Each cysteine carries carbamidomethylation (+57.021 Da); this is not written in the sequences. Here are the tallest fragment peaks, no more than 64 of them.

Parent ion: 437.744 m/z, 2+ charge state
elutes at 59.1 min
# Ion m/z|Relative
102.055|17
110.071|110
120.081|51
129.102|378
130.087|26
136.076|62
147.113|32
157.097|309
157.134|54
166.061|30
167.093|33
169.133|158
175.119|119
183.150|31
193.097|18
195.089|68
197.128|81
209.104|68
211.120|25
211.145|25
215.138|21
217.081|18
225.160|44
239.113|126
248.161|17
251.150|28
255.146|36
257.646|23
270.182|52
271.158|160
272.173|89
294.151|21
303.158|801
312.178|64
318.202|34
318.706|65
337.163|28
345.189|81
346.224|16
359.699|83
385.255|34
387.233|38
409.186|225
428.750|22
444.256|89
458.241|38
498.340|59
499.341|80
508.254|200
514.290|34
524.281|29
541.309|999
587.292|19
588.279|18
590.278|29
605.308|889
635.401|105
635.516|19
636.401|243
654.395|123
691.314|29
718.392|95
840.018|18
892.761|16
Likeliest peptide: GVLPVSM[Oxidation]R [very high, 99%]
Chemical formula: C37H67N11O11S
Calculated mass: 873.4742 Da
Intensity explained: 71%
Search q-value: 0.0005
From protein: Tricarboxylate transport protein (CTP1, P38152)
Location: 174-181
Order not shown by the fragments: G1-V2, S6-M7
Ion assignments:
129.102,a2
157.097,b2
169.133,internal PV-28
175.119,y1
183.150,internal LP-28
197.128,internal PV
211.145,internal LP
270.182,b3
271.158,y5-64^2
294.151,y5-18^2
303.158,y5^2
345.189,y3-64
359.699,y6^2
409.186,y3
444.256,y4-64
508.254,y4
541.309,y5-64
587.292,y5-18
588.279,y5-17
605.308,y5
654.395,y6-64
718.392,y6

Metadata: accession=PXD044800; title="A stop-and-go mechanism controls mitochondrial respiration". Sample from Saccharomyces cerevisiae. Recorded for this sample: material: mitochondria. Protein digestion was performed with trypsin. Instrument of acquisition: Orbitrap Exploris 480.